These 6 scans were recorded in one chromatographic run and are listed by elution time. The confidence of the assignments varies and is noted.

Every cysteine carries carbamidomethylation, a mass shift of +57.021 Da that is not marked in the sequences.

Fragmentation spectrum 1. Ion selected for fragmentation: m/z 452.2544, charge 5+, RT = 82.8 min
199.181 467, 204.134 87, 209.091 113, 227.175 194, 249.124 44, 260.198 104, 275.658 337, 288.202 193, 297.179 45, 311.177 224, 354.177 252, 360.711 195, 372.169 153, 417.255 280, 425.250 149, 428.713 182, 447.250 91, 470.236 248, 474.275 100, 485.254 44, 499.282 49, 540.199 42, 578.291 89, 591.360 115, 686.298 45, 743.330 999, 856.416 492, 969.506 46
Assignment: DNGVHHVPLAPGLNIITGKSSK as its M+3 isotope, possible
Annotation:
* 856.416 = b8
* 417.255 = y8^2+
* 360.711 = y7^2+
* 428.713 = b8^2+
* 474.275 = y9^2+
* 969.506 = b9
* 485.254 = b9^2+

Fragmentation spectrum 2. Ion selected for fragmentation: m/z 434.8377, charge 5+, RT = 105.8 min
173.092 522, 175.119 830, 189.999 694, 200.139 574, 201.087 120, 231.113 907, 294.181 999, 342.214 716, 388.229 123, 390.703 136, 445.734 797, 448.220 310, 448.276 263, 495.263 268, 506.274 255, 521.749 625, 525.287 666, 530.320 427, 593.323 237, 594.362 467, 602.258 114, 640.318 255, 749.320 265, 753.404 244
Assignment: NLTELREGAPVVHIDHGVGR as its M+1 isotope, probable
Annotation:
* 175.119 = y1
* 445.734 = y8^2+
* 525.287 = y5
* 200.139 = a2
* 495.263 = y9^2+
* 640.318 = y6
* 753.404 = y7
* 593.323 = y11^2+
* 388.229 = y4

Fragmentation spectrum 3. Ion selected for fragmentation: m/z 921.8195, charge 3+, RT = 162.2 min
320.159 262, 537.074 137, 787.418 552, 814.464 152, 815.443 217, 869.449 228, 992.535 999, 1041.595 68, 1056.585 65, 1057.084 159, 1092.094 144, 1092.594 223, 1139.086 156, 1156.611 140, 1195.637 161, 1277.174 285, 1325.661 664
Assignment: GVYMEAKPFSVGFRIEHPQTLIDK as its M+1 isotope, probable
Annotation:
* 992.535 = y17^2+
* 320.159 = b3
* 869.449 = y22^3+
* 1092.594 = y19^2+ 13C
* 1057.084 = y18^2+ 13C
* 814.464 = y7
* 1092.094 = y19^2+
* 1156.611 = y20^2+
* 1056.585 = y18^2+

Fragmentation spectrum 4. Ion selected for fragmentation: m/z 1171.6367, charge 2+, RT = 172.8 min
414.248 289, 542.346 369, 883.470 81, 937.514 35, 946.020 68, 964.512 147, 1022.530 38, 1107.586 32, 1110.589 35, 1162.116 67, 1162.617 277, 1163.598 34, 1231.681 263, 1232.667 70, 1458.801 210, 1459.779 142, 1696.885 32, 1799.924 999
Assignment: KWVKPEDLNPNGTLFGGSLLR as its M+1 isotope, possible
Annotation:
* 1799.924 = y17
* 542.346 = b4
* 414.248 = b3
* 1162.617 = precursor-17^2+
* 1231.681 = y12
* 1458.801 = y14
* 964.512 = y18^2+
* 883.470 = b7
* 1162.116 = precursor-18^2+
* 1110.589 = b9

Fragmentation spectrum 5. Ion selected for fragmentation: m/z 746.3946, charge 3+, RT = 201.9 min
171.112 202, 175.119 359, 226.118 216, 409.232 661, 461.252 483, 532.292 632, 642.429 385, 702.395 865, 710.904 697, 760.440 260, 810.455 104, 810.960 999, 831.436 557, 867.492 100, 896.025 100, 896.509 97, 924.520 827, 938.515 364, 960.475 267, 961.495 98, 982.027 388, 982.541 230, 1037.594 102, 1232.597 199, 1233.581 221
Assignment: N[Deamidated]GTDGGLTVAINALQSVSKPHR as its M+1 isotope, probable
Annotation:
* 810.960 = y15^2+
* 702.395 = y13-17^2+
* 924.520 = y18^2+
* 710.904 = y13^2+
* 409.232 = y3
* 461.252 = y8-17^2+
* 982.027 = y19^2+
* 938.515 = y8
* 175.119 = y1
* 760.440 = y14^2+
* 171.112 = internal GL
* 810.455 = y7
* 896.025 = y17^2+
* 867.492 = y16^2+

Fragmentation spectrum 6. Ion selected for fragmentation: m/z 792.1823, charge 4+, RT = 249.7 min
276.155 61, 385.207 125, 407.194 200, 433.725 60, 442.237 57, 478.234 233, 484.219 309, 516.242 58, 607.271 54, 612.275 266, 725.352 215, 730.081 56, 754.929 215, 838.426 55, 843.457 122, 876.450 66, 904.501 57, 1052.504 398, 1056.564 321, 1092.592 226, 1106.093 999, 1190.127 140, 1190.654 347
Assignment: DGIRPQAQADLTDLPRPPLGVPAWEQLLP as its M+2 isotope, unlikely; DGIRPQAQADLADLPRPPLSVPAWEQLLP as its M+2 isotope, unlikely
The evidence is split between these peptides.
Annotation, taking the likeliest candidate:
* 1106.093 = b21^2+
* 1052.504 = b10
* 1056.564 = b20^2+
* 484.219 = internal PAWE
* 612.275 = internal PAWEQ
* 725.352 = internal PAWEQL
* 1190.127 = b23^2+
* 433.725 = b8^2+
* 442.237 = b4
* 838.426 = y7-18

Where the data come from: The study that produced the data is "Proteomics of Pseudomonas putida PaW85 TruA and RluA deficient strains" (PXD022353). The sample derives from Pseudomonas putida KT2440. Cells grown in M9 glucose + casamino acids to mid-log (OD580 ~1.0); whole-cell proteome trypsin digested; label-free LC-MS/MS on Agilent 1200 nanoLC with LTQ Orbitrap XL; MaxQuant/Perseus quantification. Sample conditions: strain: PaW85 (KT2440 isogenic); material: whole cells; genotype: wild type; medium: M9 glucose + casamino acids; time: mid-log phase. Protease: trypsin. The spectra were recorded on LTQ Orbitrap XL.